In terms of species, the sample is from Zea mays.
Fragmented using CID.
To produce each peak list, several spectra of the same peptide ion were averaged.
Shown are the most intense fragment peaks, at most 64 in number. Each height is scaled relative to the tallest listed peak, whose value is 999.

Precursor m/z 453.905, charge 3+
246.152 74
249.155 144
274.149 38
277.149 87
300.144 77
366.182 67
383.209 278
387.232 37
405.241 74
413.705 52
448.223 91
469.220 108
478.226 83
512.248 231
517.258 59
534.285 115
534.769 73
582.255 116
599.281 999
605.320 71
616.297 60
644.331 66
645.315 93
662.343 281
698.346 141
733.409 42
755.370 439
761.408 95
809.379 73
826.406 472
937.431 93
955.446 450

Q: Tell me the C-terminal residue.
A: Arginine, i.e. R.

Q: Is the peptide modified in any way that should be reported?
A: No, there is none to report.

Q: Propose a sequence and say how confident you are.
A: KYIEAGVSEHAR
ID confidence: 99%

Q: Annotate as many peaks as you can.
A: y2+ = 246.152 | internal-YI-CO = 249.155 | b2-H2O+ = 274.149 | internal-YI = 277.149 | y5++ = 300.144 | y3-NH3+ = 366.182 | y3+ = 383.209 | b3-H2O+ = 387.232 | b3+ = 405.241 | y8++ = 413.705 | parent-NH3+++ = 448.223 | y9-H2O++ = 469.220 | y9++ = 478.226 | y4+ = 512.248 | b4-NH3+ = 517.258 | b4+ = 534.285 | y10++ = 534.769 | y5-NH3+ = 582.255 | y5+ = 599.281 | b5+ = 605.320 | y11++ = 616.297 | b6-H2O+ = 644.331 | b6-NH3+ = 645.315 | b6+ = 662.343 | y6+ = 698.346 | a7+ = 733.409 | y7+ = 755.370 | b7+ = 761.408 | y8-NH3+ = 809.379 | y8+ = 826.406 | y9-H2O+ = 937.431 | y9+ = 955.446

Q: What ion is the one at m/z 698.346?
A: m/z 698.346, ion y6+, the last 6 residues (VSEHAR), charge 1+.

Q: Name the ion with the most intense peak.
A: m/z 599.281: y5+, the last 5 residues (SEHAR), charge 1+.

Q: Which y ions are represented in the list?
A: y2, y3, y4, y5, y6, y7, y8, y9, y10 and y11.